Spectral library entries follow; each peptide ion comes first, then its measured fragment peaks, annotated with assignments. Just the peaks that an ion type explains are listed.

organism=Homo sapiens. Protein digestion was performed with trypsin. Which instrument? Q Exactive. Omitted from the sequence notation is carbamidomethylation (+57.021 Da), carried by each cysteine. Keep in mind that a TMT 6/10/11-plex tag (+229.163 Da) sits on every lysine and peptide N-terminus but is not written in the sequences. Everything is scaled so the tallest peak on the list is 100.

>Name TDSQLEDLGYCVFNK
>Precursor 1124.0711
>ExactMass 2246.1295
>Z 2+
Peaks
[230.170, 100] [cleaved tag]
[376.275, 25] [y1]
[446.245, 54] [b2]
[490.319, 18] [y2]
[533.276, 13] [b3]
[633.339, 17] [a4]
[637.385, 18] [y3]
[661.335, 34] [b4]
[746.425, 13] [a5]
[774.422, 12] [b5]
[903.465, 16] [b6]
[1018.490, 57] [b7]
[1059.542, 10] [y6]
[1188.589, 10] [b9]
[1229.656, 10] [y8]
//
Assignment confidence: 0.99